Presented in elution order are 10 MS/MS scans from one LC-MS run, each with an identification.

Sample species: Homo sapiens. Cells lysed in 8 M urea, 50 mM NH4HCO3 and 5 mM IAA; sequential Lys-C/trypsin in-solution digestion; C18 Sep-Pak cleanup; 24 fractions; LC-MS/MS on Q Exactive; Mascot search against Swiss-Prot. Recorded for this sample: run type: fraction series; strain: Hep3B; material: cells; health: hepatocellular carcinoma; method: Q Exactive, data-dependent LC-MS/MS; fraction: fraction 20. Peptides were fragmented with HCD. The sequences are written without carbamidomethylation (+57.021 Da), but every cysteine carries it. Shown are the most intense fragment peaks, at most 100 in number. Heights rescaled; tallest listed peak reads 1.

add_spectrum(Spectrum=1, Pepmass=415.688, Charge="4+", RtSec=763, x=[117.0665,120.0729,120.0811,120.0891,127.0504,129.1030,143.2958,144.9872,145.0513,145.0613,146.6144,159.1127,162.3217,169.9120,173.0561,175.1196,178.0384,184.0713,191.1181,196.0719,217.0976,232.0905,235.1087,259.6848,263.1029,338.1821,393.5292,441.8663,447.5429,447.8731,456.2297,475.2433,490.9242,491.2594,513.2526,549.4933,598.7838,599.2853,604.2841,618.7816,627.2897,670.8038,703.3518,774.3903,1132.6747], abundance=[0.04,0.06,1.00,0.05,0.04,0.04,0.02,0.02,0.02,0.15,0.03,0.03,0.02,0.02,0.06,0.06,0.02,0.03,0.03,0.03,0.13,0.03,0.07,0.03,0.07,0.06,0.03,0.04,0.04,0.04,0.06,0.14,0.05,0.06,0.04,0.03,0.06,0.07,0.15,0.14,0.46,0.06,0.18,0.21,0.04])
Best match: FDGSGGNNHAVEHYR (0.99)
Mods: none
Elemental formula: C70H98N24O24
Share of listed intensity explained: 78%
Species: Homo sapiens
Stretches of unproven order: F1-D2, G6-N7
Assigned peaks: [(117.0665, "GS-CO internal"), (120.0811, "F immonium"), (127.0504, "GS-H2O internal"), (145.0613, "GS internal"), (173.0561, "DG internal"), (175.1196, "y1"), (235.1087, "a2"), (263.1029, "b2"), (338.1821, "y2"), (447.5429, "y12 3+"), (447.8731, "y12 3+ M+1"), (456.2297, "y7 2+"), (475.2433, "y3"), (513.2526, "y8 2+"), (598.7838, "y10 2+"), (599.2853, "y10 2+ M+1"), (604.2841, "y4"), (618.7816, "y11-NH3 2+"), (627.2897, "y11 2+"), (670.8038, "y12 2+"), (703.3518, "y5"), (774.3903, "y6")]

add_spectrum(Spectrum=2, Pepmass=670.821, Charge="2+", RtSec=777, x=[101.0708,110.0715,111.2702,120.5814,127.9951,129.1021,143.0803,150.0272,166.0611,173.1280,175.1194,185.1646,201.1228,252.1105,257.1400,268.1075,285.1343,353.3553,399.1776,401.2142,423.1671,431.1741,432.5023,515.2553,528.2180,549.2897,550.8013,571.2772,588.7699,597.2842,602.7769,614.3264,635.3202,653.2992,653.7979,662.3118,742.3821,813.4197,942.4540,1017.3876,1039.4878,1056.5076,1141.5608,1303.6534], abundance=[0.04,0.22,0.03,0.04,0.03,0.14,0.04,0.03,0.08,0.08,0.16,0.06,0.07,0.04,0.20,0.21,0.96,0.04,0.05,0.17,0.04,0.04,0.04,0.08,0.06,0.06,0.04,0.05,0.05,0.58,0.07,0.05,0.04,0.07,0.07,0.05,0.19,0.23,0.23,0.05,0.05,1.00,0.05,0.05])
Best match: FHNEAQVNPER (0.99)
Mods: none
Elemental formula: C57H85N19O19
Share of listed intensity explained: 74%
Species: Homo sapiens
Stretches of unproven order: P9-E10
Assigned peaks: [(101.0708, "Q immonium"), (110.0715, "H immonium"), (175.1194, "y1"), (252.1105, "HN internal"), (257.1400, "a2"), (285.1343, "b2"), (399.1776, "b3"), (401.2142, "y3"), (515.2553, "y4"), (528.2180, "b4"), (588.7699, "y10-NH3 2+"), (597.2842, "y10 2+"), (614.3264, "y5"), (662.3118, "p-NH3 2+"), (742.3821, "y6"), (813.4197, "y7"), (942.4540, "y8"), (1039.4878, "y9-NH3"), (1056.5076, "y9")]

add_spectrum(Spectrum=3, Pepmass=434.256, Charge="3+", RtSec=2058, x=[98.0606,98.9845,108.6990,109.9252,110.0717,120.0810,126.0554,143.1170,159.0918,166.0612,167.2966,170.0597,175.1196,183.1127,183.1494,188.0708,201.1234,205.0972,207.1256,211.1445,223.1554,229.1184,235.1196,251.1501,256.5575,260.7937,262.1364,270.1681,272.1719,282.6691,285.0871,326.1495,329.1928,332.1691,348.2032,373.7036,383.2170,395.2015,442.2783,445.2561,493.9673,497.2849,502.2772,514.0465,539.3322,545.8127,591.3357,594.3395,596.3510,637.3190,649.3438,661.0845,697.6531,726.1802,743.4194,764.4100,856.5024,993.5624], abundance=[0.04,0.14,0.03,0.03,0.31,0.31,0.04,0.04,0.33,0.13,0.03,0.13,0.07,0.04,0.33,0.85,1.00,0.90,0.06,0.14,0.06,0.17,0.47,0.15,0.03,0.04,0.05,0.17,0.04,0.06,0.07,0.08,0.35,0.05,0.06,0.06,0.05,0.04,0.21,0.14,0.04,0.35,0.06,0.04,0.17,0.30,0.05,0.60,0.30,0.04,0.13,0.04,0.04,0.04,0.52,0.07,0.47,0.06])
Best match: LPPHLFGPLGPR (0.99)
Mods: none
Elemental formula: C63H97N17O13
Share of listed intensity explained: 63%
Species: Homo sapiens
Stretches of unproven order: none
Assigned peaks: [(110.0717, "H immonium"), (120.0810, "F immonium"), (175.1196, "y1"), (183.1494, "a2"), (205.0972, "FG internal"), (207.1256, "PH-CO internal"), (211.1445, "b2"), (223.1554, "HL-CO internal"), (235.1196, "PH internal"), (251.1501, "HL internal"), (270.1681, "y5 2+"), (272.1719, "y2"), (329.1928, "y3"), (332.1691, "PPH internal"), (348.2032, "PHL internal"), (442.2783, "y4"), (445.2561, "b4"), (497.2849, "y9 2+"), (539.3322, "y5"), (545.8127, "y10 2+"), (594.3395, "y11 2+"), (596.3510, "y6"), (649.3438, "PPHLFG internal"), (743.4194, "y7"), (856.5024, "y8"), (993.5624, "y9")]

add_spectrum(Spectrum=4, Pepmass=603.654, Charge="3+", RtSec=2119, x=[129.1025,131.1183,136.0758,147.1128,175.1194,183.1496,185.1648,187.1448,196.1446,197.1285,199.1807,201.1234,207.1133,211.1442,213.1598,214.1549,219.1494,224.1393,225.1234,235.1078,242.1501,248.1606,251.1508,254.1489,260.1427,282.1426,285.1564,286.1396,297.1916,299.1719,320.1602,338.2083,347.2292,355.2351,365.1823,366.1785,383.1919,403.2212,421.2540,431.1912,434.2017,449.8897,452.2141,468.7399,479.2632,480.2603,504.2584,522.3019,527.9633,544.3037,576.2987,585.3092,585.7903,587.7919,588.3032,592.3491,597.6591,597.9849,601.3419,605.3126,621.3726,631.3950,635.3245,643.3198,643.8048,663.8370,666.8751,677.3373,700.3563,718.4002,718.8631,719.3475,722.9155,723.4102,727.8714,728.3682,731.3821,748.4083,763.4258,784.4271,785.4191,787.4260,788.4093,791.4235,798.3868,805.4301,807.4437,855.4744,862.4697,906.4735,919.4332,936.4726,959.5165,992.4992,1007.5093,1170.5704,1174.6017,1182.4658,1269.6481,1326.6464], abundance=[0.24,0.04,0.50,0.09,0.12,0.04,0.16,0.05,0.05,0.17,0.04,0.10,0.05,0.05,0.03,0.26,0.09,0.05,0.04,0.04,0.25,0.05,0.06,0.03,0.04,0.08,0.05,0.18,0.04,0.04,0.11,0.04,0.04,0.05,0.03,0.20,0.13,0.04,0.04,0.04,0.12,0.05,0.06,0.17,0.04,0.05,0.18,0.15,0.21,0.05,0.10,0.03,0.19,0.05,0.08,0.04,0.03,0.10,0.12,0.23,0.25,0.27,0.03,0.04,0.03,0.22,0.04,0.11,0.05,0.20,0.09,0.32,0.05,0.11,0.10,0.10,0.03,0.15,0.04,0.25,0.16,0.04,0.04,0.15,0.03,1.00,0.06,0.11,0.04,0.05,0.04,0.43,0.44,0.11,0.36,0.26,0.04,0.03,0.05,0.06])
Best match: QLLQGVYAMGFNRPSK (0.99)
Mods: none
Elemental formula: C81H129N23O22S
Share of listed intensity explained: 55%
Stretches of unproven order: Q1-L2, N12-P14
Assigned peaks: [(129.1025, "y1-H2O"), (136.0758, "Y immonium"), (147.1128, "y1"), (207.1133, "YA-CO internal"), (214.1549, "a2"), (224.1393, "b2-H2O"), (225.1234, "b2-NH3"), (235.1078, "YA internal"), (242.1501, "b2"), (285.1564, "QGV internal"), (299.1719, "LQG internal"), (320.1602, "GVY internal"), (338.2083, "b3-NH3"), (355.2351, "b3"), (403.2212, "y7 2+"), (468.7399, "y8 2+"), (504.2584, "y9 2+"), (522.3019, "b5-H2O"), (585.7903, "y10 2+"), (597.9849, "p-NH3 3+"), (601.3419, "y5"), (621.3726, "b6-H2O"), (635.3245, "y11 2+"), (663.8370, "y12 2+"), (718.8631, "y13-H2O 2+"), (719.3475, "y13-NH3 2+"), (727.8714, "y13 2+"), (728.3682, "y13 2+ M+1"), (731.3821, "y6-NH3"), (748.4083, "y6"), (785.4191, "b7-NH3"), (787.4260, "y7-H2O"), (788.4093, "b14 2+"), (805.4301, "y7"), (855.4744, "b8-H2O"), (936.4726, "y8"), (1007.5093, "y9"), (1170.5704, "y10"), (1269.6481, "y11")]

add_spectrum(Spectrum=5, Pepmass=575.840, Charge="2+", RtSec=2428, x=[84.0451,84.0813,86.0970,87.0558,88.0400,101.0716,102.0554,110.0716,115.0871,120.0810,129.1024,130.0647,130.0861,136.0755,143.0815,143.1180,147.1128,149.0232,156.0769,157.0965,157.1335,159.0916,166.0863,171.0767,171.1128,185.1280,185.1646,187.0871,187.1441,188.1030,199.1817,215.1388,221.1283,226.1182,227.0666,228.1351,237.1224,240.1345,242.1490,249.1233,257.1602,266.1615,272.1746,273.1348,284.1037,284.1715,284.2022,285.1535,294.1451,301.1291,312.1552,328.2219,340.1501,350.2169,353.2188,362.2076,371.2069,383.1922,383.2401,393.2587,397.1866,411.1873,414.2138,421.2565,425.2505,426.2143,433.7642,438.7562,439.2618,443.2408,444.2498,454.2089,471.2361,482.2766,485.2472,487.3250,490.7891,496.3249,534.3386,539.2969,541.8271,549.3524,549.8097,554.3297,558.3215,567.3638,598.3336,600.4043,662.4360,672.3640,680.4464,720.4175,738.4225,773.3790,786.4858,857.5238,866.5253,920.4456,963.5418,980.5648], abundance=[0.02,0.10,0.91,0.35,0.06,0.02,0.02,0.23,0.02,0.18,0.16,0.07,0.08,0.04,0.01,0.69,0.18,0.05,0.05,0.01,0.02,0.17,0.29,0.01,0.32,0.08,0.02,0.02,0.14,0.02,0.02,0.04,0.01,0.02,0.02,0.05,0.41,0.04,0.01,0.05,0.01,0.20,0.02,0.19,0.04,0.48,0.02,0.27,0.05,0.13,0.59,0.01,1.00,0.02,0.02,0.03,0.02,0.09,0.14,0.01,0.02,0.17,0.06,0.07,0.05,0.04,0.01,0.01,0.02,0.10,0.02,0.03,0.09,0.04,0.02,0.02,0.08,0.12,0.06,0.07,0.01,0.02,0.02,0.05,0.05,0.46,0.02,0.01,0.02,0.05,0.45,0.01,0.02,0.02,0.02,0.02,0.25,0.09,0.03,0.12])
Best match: GLNWLALVHK (0.99)
Mods: none
Elemental formula: C55H87N15O12
Share of listed intensity explained: 61%
Species: Homo sapiens
Stretches of unproven order: G1-L2
Assigned peaks: [(84.0813, "K-NH3 immonium"), (86.0970, "L/I immonium"), (87.0558, "N immonium"), (110.0716, "H immonium"), (129.1024, "y1-H2O"), (130.0861, "y1-NH3"), (143.1180, "a2"), (147.1128, "y1"), (157.1335, "LA-CO internal"), (159.0916, "W immonium"), (171.1128, "b2"), (185.1280, "LA internal"), (228.1351, "LN internal"), (257.1602, "a3"), (266.1615, "y2-H2O"), (273.1348, "NW-CO internal"), (284.1715, "y2"), (285.1535, "b3"), (301.1291, "NW internal"), (350.2169, "LVH internal"), (371.2069, "WLA internal"), (383.2401, "y3"), (414.2138, "LNW internal"), (421.2565, "ALVH internal"), (425.2505, "y7-NH3 2+"), (433.7642, "y7 2+"), (443.2408, "a4"), (454.2089, "b4-NH3"), (471.2361, "b4"), (482.2766, "y8-NH3 2+"), (485.2472, "NWLA internal"), (490.7891, "y8 2+"), (496.3249, "y4"), (567.3638, "y5"), (680.4464, "y6"), (866.5253, "y7"), (963.5418, "y8-NH3"), (980.5648, "y8")]
Further peaks fit a co-eluting peptide: NTLKPSPQAWLQLVK (3+), giving y4 487.3250, b5 554.3297, y5 600.4043, y6 786.4858, y7 857.5238

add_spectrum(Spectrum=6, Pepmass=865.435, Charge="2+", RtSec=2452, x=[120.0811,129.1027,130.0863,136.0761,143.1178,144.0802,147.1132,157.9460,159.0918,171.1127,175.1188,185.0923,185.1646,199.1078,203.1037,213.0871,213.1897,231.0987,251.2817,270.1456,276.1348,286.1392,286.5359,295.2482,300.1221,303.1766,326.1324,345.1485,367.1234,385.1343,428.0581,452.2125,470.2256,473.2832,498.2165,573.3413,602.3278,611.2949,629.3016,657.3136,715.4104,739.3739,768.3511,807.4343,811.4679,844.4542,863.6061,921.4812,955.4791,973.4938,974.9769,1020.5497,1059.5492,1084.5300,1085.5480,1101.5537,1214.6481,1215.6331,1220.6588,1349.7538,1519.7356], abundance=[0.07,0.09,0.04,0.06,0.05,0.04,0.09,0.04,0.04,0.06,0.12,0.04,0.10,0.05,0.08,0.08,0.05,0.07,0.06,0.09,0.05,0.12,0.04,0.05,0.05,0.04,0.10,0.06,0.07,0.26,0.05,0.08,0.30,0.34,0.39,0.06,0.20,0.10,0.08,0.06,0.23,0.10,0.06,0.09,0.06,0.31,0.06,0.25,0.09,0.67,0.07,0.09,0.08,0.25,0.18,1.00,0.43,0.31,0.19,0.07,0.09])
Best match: ETN[+0.9840]GLLQEELEGLQR (0.99)
Mods: deamidation on N3
Elemental formula: C72H120N20O29
Share of listed intensity explained: 56%
Species: Homo sapiens
Stretches of unproven order: E1-T2, N3-L5, G12-L13
Assigned peaks: [(143.1178, "GL-CO internal"), (171.1127, "GL internal"), (175.1188, "y1"), (203.1037, "a2"), (213.0871, "b2-H2O"), (231.0987, "b2"), (286.1392, "N[+0.9840]GL internal"), (303.1766, "y2"), (385.1343, "b4-H2O"), (473.2832, "y4"), (498.2165, "b5-H2O"), (602.3278, "y5"), (715.4104, "y6"), (844.4542, "y7"), (955.4791, "y8-H2O"), (973.4938, "y8"), (1084.5300, "y9-NH3"), (1101.5537, "y9"), (1214.6481, "y10")]

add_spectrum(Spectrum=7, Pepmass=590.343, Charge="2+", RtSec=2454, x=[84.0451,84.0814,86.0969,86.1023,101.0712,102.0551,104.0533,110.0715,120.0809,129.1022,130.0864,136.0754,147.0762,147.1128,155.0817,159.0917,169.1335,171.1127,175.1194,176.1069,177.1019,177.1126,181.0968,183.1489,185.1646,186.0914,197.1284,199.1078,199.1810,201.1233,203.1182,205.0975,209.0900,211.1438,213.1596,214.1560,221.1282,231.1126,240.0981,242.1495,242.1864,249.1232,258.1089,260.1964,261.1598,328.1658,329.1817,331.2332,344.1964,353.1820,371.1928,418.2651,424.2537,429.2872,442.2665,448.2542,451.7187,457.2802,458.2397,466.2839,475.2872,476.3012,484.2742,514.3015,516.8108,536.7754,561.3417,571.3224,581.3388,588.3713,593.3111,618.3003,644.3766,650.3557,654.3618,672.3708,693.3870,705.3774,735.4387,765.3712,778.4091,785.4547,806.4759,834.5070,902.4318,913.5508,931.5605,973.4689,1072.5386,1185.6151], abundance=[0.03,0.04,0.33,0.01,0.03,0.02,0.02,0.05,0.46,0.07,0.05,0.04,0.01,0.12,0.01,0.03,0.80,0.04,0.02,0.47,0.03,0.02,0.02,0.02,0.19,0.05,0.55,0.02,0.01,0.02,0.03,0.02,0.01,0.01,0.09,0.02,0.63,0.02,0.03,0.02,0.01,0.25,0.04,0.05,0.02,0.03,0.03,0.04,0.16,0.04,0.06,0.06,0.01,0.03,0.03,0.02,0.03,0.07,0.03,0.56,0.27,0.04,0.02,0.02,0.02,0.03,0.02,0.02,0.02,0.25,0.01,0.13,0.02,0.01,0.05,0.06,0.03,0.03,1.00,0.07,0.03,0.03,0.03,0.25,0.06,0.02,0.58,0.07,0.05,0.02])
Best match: FTPVFLGSALK (0.99)
Mods: none
Elemental formula: C58H90N12O14
Share of listed intensity explained: 74%
Species: Homo sapiens
Stretches of unproven order: none
Assigned peaks: [(84.0814, "K-NH3 immonium"), (86.0969, "L/I immonium"), (120.0809, "F immonium"), (129.1022, "y1-H2O"), (130.0864, "y1-NH3"), (147.1128, "y1"), (169.1335, "PV-CO internal"), (171.1127, "LG internal"), (181.0968, "TP-H2O internal"), (197.1284, "PV internal"), (199.1078, "TP internal"), (221.1282, "a2"), (231.1126, "b2-H2O"), (242.1864, "y2-H2O"), (249.1232, "b2"), (260.1964, "y2"), (261.1598, "FL internal"), (328.1658, "b3-H2O"), (329.1817, "LGSA internal"), (331.2332, "y3"), (344.1964, "PVF internal"), (418.2651, "y4"), (457.2802, "y5-H2O"), (466.2839, "y9 2+"), (475.2872, "y5"), (514.3015, "PVFLG internal"), (516.8108, "y10 2+"), (581.3388, "p-H2O 2+"), (588.3713, "y6"), (735.4387, "y7"), (834.5070, "y8"), (913.5508, "y9-H2O"), (931.5605, "y9")]
Further peaks fit a co-eluting peptide: VLEQLIVAHFPMQSR (3+), giving y1 175.1194, b2 213.1596, y5 618.3003, y6 765.3712, y7 902.4318, y8 973.4689, y9 1072.5386, y10 1185.6151

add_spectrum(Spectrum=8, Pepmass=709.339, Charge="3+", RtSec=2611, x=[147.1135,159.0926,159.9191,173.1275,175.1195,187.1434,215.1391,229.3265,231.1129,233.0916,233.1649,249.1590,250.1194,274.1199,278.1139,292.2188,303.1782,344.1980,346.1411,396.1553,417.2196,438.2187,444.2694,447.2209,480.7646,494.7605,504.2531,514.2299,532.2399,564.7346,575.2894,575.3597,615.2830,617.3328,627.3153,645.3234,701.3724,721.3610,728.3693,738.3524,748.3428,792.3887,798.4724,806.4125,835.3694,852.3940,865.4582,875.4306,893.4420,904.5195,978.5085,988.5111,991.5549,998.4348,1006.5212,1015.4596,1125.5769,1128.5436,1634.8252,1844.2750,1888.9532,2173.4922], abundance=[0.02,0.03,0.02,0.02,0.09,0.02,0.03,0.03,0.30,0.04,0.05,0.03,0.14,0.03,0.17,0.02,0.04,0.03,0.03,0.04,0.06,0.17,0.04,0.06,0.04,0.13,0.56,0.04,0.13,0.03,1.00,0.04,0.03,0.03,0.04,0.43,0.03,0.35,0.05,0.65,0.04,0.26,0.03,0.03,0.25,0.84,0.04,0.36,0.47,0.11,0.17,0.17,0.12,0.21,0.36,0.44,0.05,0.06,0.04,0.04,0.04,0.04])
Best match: [+43.0058]-FMDTVIFTLYNYASNQR (0.99)
Mods: carbamylation on the N-terminus
Elemental formula: C96H140N24O29S
Share of listed intensity explained: 49%
Species: Homo sapiens
Stretches of unproven order: F1-T8
Assigned peaks: [(175.1195, "y1"), (187.1434, "TL-CO internal"), (215.1391, "TL internal"), (250.1194, "YN-CO internal"), (278.1139, "YN internal"), (303.1782, "y2"), (417.2196, "y3"), (504.2531, "y4"), (575.2894, "y5"), (738.3524, "y6"), (835.3694, "y7-NH3"), (852.3940, "y7"), (998.4348, "y8-NH3"), (1015.4596, "y8"), (1128.5436, "y9")]

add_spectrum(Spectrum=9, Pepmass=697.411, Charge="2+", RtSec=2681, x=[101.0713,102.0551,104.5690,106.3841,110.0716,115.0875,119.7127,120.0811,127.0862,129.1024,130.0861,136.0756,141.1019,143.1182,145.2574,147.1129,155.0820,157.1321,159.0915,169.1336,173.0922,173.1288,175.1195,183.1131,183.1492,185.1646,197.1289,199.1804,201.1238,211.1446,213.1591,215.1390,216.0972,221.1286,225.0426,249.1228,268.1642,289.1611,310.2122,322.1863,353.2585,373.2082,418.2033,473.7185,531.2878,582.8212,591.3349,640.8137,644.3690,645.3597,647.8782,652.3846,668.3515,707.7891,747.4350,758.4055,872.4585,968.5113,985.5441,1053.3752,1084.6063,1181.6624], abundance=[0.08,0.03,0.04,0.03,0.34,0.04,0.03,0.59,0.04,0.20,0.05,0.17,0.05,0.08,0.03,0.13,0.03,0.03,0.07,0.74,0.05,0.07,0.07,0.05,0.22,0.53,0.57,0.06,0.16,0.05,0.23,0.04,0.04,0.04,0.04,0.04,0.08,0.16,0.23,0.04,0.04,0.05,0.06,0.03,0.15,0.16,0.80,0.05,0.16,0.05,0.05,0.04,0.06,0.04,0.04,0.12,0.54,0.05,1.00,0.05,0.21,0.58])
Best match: VLPVLNNLLENR (0.99)
Mods: none
Elemental formula: C62H108N18O18
Share of listed intensity explained: 68%
Species: Homo sapiens
Stretches of unproven order: none
Assigned peaks: [(102.0551, "E immonium"), (169.1336, "PV-CO internal"), (175.1195, "y1"), (183.1492, "LP-CO internal"), (185.1646, "a2"), (197.1289, "PV internal"), (211.1446, "LP internal"), (213.1591, "b2"), (289.1611, "y2"), (310.2122, "b3"), (418.2033, "y3"), (531.2878, "y4"), (582.8212, "y10-NH3 2+"), (591.3349, "y10 2+"), (644.3690, "y5"), (647.8782, "y11 2+"), (758.4055, "y6"), (872.4585, "y7"), (968.5113, "y8-NH3"), (985.5441, "y8"), (1084.6063, "y9"), (1181.6624, "y10")]

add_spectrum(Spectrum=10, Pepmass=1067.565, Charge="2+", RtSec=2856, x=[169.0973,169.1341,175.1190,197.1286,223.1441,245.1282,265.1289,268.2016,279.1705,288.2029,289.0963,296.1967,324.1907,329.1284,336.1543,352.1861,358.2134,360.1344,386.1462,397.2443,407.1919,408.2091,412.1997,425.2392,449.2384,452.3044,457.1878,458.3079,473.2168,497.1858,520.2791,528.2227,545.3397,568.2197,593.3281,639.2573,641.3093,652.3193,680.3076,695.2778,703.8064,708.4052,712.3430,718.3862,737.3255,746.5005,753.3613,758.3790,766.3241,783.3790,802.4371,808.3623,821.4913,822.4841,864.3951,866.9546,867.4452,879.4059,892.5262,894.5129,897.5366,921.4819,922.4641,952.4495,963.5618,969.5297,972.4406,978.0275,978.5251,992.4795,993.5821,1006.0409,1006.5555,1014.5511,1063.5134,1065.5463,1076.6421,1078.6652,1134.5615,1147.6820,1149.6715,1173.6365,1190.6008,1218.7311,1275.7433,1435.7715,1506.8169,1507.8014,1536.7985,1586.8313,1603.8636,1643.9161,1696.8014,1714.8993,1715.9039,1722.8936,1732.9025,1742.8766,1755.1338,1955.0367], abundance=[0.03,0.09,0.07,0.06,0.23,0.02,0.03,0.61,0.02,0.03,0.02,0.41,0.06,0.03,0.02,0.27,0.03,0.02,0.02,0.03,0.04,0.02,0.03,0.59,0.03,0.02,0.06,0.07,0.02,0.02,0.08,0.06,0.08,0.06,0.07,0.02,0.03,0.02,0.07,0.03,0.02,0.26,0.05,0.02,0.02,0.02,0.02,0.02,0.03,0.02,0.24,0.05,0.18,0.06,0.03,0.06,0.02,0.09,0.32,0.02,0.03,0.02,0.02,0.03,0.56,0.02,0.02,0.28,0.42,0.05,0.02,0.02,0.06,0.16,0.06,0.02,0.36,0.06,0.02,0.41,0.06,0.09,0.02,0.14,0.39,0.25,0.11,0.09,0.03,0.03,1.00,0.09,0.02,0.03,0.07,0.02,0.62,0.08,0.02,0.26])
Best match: [+42.0106]-M[+15.9949]LVEPACGAALAAIYSGLLR (0.90)
Mods: acetylation on the N-terminus and oxidation on M1
Elemental formula: C94H156N24O28S2
Share of listed intensity explained: 49%
Species: Homo sapiens
Stretches of unproven order: M1-V3, G17-L18
Assigned peaks: [(169.0973, "PA internal"), (175.1190, "y1"), (288.2029, "y2"), (289.0963, "ACG internal"), (329.1284, "PAC internal"), (360.1344, "ACGA internal"), (386.1462, "PACG internal"), (457.1878, "PACGA internal"), (458.3079, "y4"), (528.2227, "PACGAA internal"), (545.3397, "y5"), (708.4052, "y6"), (718.3862, "y14 2+"), (802.4371, "y16 2+"), (821.4913, "y7"), (866.9546, "y17 2+"), (892.5262, "y8"), (963.5618, "y9"), (1076.6421, "y10"), (1147.6820, "y11"), (1218.7311, "y12"), (1275.7433, "y13"), (1435.7715, "y14"), (1506.8169, "y15"), (1586.8313, "y16-NH3"), (1603.8636, "y16"), (1714.8993, "y17-H2O"), (1732.9025, "y17")]